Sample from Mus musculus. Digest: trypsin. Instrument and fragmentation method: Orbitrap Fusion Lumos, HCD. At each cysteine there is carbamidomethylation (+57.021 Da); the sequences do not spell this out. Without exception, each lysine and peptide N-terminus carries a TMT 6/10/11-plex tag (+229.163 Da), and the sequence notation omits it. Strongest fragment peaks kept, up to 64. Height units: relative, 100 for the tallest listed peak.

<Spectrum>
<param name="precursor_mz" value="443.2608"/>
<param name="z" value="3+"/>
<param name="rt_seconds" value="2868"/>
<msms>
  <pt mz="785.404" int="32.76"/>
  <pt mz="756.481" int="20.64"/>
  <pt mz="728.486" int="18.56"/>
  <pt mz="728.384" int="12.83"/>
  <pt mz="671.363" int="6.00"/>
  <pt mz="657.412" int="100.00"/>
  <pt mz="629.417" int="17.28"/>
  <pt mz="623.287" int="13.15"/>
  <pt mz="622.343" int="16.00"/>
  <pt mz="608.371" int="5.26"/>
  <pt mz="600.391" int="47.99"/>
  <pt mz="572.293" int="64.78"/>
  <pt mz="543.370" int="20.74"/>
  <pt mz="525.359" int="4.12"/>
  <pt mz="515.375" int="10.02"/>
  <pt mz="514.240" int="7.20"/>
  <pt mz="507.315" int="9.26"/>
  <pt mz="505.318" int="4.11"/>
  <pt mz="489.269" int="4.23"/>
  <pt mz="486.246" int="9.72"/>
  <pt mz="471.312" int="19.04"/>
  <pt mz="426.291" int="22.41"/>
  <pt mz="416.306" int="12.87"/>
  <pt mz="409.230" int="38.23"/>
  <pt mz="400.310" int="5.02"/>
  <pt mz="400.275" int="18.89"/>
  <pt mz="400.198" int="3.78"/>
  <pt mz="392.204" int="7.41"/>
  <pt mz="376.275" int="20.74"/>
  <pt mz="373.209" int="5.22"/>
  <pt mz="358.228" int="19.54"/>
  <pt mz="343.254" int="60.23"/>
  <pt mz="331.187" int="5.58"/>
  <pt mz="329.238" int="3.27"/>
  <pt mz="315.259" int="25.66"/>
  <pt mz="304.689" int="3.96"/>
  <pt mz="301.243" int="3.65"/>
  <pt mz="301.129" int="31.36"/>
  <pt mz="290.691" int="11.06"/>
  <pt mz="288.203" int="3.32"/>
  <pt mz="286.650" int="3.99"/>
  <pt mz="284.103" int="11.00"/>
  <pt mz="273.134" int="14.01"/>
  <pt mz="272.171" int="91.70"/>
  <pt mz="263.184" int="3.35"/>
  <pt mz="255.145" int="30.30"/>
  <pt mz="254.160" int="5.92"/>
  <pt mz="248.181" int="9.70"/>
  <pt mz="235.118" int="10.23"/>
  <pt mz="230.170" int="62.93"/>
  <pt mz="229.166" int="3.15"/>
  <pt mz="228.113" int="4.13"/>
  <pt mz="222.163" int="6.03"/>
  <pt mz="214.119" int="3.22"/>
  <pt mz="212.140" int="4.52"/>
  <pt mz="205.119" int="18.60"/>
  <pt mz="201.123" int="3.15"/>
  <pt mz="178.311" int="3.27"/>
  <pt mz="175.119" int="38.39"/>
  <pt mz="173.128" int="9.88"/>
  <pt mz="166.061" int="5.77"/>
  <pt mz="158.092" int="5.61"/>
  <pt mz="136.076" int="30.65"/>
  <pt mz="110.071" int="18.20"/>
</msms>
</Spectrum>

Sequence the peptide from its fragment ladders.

Given a precursor m/z of 443.2608 and a charge of 3+, the neutral mass equals 1326.761 Da.

y ladder, read from the C-terminal end, beginning with water plus a proton (19.018):
y1 175.119: +156.101 = R
y2 272.171: +97.052 = P
y3 409.230: +137.059 = H
y4 572.293: +163.063 = Y
y5 671.363: +99.070 = V
y6 728.384: +57.021 = G
y7 785.404: +57.020 = G
Taking the last y ion from MH+ leaves 542.36 = residues not identified by this step

b ladder, read from the N-terminal end, beginning with a proton (1.007):
b1 343.254: +342.247 = L/I with the terminal +229.16
b3 543.370: +200.116 = maybe L/I + S, or T + V; order not shown
b4 600.391: +57.021 = G
b5 657.412: +57.021 = G
b6 756.481: +99.069 = V

The steps fix L[gap 200.116]GGVYHPR, where a mass stands for residues that they leave open. L = Leu or Ile.

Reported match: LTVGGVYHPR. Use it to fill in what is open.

TV weighs 200.116, for the gap of 200.116.
The peptide's calculated mass is 1326.761 Da.

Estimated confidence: confident, 99%
Peak assignments: 657.412 = b(5)+, 272.171 = y(2)+, 572.293 = y(4)+, 230.170 = whole tag, 343.254 = b(1)+, 600.391 = b(4)+, 175.119 = y(1)+, 409.230 = y(3)+, 785.404 = y(7)+, 301.129 = internal YH, 136.076 = immonium Y, 255.145 = y(2)-NH3+, 315.259 = a(1)+, 426.291 = b(2)-H2O+, 543.370 = b(3)+, 756.481 = b(6)+, 205.119 = y(3)++, 728.486 = a(6)+, 110.071 = immonium H, 629.417 = a(5)+, 273.134 = internal YH-CO, 416.306 = a(2)+, 728.384 = y(6)+, 235.118 = internal HP, 515.375 = a(3)+, 173.128 = internal TV-CO, 392.204 = y(3)-NH3+, 671.363 = y(5)+, 254.160 = y(2)-H2O+, 158.092 = y(1)-NH3+, 525.359 = b(3)-H2O+, 286.650 = y(4)++, 400.198 = internal VYH, 214.119 = internal VGG, 201.123 = internal TV